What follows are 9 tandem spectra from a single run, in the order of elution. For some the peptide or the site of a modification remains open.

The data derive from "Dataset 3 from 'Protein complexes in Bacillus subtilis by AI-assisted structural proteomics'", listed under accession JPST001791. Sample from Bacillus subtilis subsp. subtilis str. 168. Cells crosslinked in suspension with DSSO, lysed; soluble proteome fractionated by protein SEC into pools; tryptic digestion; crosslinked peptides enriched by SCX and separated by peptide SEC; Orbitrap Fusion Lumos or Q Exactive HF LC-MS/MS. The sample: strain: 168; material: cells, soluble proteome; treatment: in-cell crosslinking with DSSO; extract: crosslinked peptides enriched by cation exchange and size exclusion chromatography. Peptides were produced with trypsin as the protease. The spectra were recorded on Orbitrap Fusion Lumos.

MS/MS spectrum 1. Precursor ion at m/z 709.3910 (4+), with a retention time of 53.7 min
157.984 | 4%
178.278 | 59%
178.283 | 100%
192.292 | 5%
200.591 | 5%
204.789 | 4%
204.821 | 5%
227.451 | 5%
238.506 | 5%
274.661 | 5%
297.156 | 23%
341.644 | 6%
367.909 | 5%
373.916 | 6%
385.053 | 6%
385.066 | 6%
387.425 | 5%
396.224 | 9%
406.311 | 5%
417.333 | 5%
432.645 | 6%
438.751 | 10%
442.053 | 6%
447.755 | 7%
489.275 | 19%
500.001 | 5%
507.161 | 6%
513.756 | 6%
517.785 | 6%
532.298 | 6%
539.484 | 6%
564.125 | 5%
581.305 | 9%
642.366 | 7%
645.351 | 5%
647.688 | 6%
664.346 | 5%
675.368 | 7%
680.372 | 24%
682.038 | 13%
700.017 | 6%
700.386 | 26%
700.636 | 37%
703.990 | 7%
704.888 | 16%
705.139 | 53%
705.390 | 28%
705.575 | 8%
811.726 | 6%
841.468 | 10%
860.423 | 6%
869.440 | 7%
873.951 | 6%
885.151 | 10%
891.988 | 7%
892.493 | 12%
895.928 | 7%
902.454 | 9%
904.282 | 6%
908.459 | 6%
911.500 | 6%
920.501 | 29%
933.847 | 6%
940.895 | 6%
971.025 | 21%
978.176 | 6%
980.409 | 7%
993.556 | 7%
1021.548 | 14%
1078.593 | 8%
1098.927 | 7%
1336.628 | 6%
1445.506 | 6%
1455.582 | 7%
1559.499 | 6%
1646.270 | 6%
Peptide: unassigned

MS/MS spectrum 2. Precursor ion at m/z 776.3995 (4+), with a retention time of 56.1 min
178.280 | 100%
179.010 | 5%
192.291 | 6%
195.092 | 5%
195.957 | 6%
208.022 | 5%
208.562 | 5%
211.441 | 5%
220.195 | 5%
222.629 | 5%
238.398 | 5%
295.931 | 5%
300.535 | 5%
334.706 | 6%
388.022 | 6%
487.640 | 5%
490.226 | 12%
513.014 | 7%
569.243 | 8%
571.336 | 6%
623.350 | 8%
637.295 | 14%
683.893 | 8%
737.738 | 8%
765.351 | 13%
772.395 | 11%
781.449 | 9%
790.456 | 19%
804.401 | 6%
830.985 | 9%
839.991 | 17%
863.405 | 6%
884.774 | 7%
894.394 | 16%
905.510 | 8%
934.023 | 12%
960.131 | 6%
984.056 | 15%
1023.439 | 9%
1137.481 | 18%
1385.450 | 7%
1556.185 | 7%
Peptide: unidentified

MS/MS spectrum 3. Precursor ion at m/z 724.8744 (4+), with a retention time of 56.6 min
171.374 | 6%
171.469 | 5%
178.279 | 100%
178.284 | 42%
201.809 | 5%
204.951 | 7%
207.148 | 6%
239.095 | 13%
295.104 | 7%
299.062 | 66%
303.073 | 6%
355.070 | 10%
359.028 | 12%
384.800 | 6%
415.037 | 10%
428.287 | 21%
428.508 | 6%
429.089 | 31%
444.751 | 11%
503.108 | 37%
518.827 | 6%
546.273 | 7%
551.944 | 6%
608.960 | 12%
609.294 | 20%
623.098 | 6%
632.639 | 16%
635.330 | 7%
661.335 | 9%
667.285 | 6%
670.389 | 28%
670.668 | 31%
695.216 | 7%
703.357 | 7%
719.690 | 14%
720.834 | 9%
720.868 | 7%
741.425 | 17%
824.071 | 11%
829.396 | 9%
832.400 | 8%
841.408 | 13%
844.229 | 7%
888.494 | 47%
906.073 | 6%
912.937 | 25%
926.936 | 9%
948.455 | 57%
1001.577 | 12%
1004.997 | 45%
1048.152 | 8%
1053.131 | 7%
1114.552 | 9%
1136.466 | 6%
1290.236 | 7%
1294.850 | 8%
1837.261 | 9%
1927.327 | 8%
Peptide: unassigned

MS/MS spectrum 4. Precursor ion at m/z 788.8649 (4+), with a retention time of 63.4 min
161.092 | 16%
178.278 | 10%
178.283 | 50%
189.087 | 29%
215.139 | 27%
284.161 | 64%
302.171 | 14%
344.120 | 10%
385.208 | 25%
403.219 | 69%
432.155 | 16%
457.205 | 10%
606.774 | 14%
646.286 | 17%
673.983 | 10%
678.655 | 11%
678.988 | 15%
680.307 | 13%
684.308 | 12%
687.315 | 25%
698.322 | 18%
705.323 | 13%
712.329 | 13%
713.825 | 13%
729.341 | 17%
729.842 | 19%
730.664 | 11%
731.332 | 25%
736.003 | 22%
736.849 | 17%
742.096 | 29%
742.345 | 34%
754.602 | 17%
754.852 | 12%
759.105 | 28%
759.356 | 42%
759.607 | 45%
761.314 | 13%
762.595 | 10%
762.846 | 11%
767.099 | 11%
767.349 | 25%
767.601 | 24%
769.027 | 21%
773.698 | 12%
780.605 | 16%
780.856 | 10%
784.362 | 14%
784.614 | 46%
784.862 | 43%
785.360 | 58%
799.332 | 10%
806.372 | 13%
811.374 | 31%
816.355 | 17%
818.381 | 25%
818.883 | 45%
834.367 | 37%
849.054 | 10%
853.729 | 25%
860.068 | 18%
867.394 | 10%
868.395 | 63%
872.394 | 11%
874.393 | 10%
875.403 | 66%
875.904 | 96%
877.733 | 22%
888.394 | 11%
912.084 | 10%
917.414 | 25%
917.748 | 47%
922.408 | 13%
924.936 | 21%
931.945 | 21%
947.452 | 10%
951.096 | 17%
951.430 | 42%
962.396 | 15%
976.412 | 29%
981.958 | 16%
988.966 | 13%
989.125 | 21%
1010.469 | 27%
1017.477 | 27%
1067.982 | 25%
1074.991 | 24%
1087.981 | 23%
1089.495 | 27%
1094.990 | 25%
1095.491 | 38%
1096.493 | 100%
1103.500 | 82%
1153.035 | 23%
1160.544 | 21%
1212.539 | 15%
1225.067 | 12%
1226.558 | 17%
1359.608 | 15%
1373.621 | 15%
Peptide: not identified

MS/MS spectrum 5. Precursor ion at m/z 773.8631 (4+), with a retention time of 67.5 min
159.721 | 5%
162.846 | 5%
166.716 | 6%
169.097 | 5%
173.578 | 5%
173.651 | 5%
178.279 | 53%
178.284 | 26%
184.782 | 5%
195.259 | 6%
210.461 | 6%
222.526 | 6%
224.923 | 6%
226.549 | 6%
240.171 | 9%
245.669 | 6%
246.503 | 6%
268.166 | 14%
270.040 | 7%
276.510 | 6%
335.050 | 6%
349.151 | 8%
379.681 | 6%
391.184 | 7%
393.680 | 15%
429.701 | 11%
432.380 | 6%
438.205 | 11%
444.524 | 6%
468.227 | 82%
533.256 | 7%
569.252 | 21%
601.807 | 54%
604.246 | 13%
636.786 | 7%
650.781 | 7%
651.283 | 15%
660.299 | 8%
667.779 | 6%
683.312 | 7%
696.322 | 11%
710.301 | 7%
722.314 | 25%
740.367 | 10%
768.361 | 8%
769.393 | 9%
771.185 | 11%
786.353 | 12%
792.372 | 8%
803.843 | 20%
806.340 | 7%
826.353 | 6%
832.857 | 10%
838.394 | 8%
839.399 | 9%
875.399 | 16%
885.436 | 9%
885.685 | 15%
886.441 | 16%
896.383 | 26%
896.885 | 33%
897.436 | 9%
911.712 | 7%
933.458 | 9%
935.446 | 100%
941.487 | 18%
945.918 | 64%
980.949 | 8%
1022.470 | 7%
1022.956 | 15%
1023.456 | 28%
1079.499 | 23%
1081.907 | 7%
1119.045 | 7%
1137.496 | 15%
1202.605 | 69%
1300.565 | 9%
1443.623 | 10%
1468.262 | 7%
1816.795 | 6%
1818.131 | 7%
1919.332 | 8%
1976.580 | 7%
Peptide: none found

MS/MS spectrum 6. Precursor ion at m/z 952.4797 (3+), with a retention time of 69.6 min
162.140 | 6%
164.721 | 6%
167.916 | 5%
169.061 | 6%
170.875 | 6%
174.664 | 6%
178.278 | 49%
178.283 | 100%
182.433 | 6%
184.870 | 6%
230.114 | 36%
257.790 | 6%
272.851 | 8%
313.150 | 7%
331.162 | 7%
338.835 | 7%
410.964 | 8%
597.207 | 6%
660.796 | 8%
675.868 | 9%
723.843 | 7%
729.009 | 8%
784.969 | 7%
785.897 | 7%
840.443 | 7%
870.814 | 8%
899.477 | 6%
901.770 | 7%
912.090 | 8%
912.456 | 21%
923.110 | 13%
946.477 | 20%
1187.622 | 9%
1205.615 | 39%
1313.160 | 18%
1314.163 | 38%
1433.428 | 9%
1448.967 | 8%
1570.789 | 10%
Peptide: no peptide assigned

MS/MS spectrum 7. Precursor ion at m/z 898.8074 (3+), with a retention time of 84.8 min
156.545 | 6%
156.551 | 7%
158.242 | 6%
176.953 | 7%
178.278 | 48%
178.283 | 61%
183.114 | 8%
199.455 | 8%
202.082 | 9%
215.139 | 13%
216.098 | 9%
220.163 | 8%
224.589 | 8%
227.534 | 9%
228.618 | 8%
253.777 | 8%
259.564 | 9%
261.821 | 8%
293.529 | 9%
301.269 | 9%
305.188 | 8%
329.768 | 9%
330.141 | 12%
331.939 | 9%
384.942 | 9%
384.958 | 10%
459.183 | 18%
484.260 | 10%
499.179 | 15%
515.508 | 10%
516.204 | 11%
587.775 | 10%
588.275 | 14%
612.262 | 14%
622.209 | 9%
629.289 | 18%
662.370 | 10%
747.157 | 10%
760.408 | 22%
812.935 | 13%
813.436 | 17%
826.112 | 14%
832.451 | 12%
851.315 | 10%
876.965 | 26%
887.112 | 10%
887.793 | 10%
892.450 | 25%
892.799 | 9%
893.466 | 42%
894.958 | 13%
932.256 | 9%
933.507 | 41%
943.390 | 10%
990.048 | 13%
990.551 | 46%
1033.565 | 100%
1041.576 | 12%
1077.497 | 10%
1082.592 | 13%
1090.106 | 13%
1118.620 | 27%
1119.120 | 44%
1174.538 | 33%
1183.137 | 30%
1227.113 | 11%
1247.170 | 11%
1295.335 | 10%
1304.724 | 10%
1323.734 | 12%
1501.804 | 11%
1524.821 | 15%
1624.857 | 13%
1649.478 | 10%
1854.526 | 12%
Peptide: no reliable match

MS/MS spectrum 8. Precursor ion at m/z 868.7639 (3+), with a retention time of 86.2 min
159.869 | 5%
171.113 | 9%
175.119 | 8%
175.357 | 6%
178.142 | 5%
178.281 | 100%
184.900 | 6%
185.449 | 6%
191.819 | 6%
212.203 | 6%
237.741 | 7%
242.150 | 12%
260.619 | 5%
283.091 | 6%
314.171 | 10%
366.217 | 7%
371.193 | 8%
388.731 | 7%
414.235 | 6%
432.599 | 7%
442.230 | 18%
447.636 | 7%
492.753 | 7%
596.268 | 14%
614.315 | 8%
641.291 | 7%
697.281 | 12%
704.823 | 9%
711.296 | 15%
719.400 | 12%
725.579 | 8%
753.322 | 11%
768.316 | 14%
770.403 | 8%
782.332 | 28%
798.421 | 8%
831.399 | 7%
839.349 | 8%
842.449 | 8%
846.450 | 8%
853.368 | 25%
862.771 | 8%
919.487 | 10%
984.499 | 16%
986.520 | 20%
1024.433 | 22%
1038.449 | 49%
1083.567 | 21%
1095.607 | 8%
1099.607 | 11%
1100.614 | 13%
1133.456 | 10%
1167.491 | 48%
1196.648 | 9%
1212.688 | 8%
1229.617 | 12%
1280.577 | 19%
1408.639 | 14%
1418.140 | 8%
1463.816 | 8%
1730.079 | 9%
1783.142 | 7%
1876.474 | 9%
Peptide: unknown

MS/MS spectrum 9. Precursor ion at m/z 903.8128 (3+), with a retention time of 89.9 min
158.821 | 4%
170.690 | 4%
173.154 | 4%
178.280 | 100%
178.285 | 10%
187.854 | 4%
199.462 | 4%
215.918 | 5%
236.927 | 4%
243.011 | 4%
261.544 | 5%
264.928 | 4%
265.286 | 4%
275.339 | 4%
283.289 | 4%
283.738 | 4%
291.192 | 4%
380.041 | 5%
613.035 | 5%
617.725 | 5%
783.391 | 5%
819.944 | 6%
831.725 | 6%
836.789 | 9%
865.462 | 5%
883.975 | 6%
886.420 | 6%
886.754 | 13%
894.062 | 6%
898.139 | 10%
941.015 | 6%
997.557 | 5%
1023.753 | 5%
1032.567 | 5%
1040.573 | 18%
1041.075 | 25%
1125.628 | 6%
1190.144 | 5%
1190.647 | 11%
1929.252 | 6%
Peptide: MAQAGIGSIEAPEAMEALELLLGGPLK
Estimated probability: 0.40
Other candidates: LSGKHIGVFTGIQFNDYRQLLM(+15.99)R - 0.05
Annotated peaks under the best match: 941.015 -> y18(2+), 997.557 -> y19(2+), 1041.075 -> y20(2+), 1190.144 -> y24(2+), 1032.567 -> y20-NH3(2+), 898.139 -> precursor-NH3(3+), 1190.647 -> y24(2+) iso1